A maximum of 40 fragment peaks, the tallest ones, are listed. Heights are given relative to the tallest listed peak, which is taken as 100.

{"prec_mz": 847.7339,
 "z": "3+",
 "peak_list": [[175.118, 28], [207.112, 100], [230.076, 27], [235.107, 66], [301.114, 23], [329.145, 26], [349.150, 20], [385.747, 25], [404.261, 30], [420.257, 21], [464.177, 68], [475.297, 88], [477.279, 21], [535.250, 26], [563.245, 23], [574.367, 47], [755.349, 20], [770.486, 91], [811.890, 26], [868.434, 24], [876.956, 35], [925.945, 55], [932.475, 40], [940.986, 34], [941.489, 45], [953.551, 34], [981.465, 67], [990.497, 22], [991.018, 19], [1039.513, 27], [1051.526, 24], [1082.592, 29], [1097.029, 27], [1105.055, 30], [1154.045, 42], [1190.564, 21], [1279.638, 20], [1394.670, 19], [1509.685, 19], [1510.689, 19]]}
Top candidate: YANDVQDLLDDVENS[Phospho]PVVATKR [confident, 99%]
Calculated monoisotopic mass: 2540.1796 Da; Precursor mass error: +0.1 ppm; Share of listed intensity explained: 93%; Bonds covered: 16 of 21; Precursor neutral mass: 2540.180 Da
Peak annotations:
175.118,y1
404.261,y3
475.297,y4
574.367,y5
770.486,y7
385.747,y7 2+
1051.526,y9
1279.638,y11
1394.670,y12
1509.685,y13
755.349,y13 2+
811.890,y14 2+
868.434,y15 2+
925.945,y16 2+
1039.513,y18 2+
1097.029,y19 2+
1154.045,y20 2+
235.107,b2
349.150,b3
464.177,b4
563.245,b5
420.257,y8-H3PO4 2+
953.551,y9-H3PO4
477.279,y9-H3PO4 2+
1082.592,y10-H3PO4
876.956,y16-H3PO4 2+
940.986,y17-H3PO4 2+
981.465,y17-NH3 2+
1105.055,y20-H3PO4 2+
207.112,a2
535.250,a5
230.076,internal ND
301.114,internal AND
329.145,internal NDV
941.489,y17-H3PO4 2+ M+1
1510.689,y13 M+1

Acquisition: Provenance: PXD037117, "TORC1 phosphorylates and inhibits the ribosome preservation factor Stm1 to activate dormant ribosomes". Species listed for the study: Saccharomyces cerevisiae and Homo sapiens. Experimental condition: extract: phosphopeptides (Fe(III)-IMAC enrichment). Run on Orbitrap Fusion Lumos.